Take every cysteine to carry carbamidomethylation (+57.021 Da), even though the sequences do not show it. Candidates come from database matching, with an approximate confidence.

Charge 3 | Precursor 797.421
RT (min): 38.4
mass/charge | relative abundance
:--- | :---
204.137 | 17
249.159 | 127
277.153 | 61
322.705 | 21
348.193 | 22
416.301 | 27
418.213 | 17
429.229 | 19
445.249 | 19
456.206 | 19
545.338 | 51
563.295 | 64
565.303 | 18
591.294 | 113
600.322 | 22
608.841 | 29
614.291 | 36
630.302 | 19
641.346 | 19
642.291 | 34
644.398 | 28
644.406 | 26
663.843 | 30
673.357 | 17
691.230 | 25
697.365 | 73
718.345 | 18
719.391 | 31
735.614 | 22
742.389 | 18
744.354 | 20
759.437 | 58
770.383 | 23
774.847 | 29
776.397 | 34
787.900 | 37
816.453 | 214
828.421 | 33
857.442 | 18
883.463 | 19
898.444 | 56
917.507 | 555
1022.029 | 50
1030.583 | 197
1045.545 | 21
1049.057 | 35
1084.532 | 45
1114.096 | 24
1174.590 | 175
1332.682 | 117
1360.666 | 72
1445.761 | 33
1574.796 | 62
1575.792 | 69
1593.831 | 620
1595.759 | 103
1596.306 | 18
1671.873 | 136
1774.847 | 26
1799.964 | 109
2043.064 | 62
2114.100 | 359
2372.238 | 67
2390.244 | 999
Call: YIAGWKPGTAEWITGDVELKR, 99%
Modifications: none
Theoretical neutral mass: 2389.2430 Da
Matched intensity: 70%
Bonds covered: 15 of 20
Source protein: Uncharacterized protein (CCNA_01784, A0A0H3C8T9)
Location: 81-101
Interpreted peaks: y3 (416.301) | y4 (545.338) | y5 (644.406) | y5++ (322.705) | y6 (759.437) | y8 (917.507) | y9 (1030.583) | y10++ (608.841) | y11++ (673.357) | y15 (1671.873) | y16 (1799.964) | y18 (2043.064) | y18++ (1022.029) | y19 (2114.100) | y20++ (1114.096) | b2 (277.153) | b3 (348.193) | b5 (591.294) | b6 (719.391) | b7 (816.453) | b10 (1045.545) | b11 (1174.590) | b12 (1360.666) | b14 (1574.796) | b14++ (787.900) | y10-NH3++ (600.322) | y19-NH3++ (1049.057) | a2 (249.159) | a5 (563.295) | precursor (2390.244) | int. PGTAE (456.206) | int. PGTAEW (642.291) | b14 13C (1575.792)

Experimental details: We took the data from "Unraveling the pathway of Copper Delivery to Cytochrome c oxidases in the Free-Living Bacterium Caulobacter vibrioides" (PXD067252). Material from Caulobacter vibrioides NA1000 was analysed. Sample conditions: strain: NA1000; material: whole cells. Protein digestion was performed with trypsin. Mass spectrometer used: timsTOF Pro.